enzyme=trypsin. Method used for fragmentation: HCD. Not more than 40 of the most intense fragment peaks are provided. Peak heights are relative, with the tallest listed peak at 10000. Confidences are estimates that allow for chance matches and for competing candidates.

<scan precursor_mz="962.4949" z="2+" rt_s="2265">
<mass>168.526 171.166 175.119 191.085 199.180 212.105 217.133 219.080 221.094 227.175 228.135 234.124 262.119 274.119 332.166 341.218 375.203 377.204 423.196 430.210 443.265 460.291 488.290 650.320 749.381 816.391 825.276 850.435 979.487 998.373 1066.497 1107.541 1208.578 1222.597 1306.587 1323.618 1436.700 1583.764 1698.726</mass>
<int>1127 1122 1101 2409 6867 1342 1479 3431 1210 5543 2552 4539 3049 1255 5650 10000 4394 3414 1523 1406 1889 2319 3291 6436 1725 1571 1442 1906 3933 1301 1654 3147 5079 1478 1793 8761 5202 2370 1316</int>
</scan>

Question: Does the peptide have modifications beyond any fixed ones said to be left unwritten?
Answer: Yes, carbamidomethylation on C12.

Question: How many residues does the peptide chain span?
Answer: A total of 16 residues.

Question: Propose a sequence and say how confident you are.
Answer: LLNFLDTQETVC[Carbamidomethyl]LTEK
Chance of being right: 99%

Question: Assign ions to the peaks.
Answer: 377.20: y(3); 650.32: y(5); 749.38: y(6); 850.44: y(7); 979.49: y(8); 1107.54: y(9); 1208.58: y(10); 1323.62: y(11); 1436.70: y(12); 1583.76: y(13); 227.18: b(2); 341.22: b(3); 488.29: b(4); 1306.59: y(11)-NH3; 199.18: a(2); 460.29: a(4); 228.14: int LN; 234.12: int NF-CO; 262.12: int NF; 375.20: int LNF

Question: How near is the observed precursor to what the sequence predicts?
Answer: Theoretical m/z = 962.4902, thus error = +4.8 ppm.

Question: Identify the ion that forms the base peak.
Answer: Ion b(3) is the peak at m/z 341.218: the first 3 residues (LLN), charge 1+.